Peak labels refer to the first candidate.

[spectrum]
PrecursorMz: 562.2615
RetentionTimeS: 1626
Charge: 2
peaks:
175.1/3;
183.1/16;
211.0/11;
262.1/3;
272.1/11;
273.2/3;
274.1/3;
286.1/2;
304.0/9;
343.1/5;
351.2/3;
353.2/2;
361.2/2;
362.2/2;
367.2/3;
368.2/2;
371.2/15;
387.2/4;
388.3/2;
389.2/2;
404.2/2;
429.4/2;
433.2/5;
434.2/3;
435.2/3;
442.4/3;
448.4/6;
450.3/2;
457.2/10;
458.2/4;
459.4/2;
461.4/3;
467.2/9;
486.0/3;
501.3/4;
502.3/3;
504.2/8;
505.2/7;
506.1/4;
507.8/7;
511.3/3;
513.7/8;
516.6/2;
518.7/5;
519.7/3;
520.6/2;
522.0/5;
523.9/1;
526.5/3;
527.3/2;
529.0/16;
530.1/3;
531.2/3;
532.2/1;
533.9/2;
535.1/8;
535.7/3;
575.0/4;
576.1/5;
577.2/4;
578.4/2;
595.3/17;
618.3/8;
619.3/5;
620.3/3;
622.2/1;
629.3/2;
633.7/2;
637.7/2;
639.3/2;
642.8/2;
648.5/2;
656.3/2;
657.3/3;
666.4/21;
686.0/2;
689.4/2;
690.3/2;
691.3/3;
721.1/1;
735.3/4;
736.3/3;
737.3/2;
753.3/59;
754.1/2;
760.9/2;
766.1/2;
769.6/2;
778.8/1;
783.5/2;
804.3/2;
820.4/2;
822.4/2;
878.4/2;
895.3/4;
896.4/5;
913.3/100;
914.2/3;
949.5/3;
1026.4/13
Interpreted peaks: 175.1 -> y(1); 304.0 -> y(2); 467.2 -> y(3); 595.3 -> y(4); 666.4 -> y(5); 753.3 -> y(6); 913.3 -> y(7); 457.2 -> y(7)^2; 1026.4 -> y(8); 211.0 -> b(2); 371.2 -> b(3); 529.0 -> b(5); 657.3 -> b(6); 949.5 -> b(8); 735.3 -> y(6)-H2O; 895.3 -> y(7)-H2O; 896.4 -> y(7)-NH3; 639.3 -> b(6)-H2O; 183.1 -> a(2); 343.1 -> a(3); 530.1 -> b(5) 13C; 754.1 -> y(6) 13C; 914.2 -> y(7) 13C
Candidates, best first:
  PLC(cam)SAQYER - 99%
Formula: C47H74N14O16S; Monoisotopic mass: 1122.5128 Da; Explained intensity: 58%; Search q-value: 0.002; Precursor neutral mass: 1122.508 Da; Residues whose order the peaks leave open: none

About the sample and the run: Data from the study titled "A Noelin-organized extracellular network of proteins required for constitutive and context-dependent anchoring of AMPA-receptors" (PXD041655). The study's record names Mus musculus and Rattus norvegicus. The sample: method: Orbitrap Elite, nanoLC-MS/MS, CID top-10, positive; genotype: Noelin-1/2/3 triple knockout; treatment: affinity purification with anti-GluA1-4 antibody mix. The protein sample was treated with trypsin for digestion. The fragmentation method was CID. The fragment scans are low resolution (about ±0.5 m/z).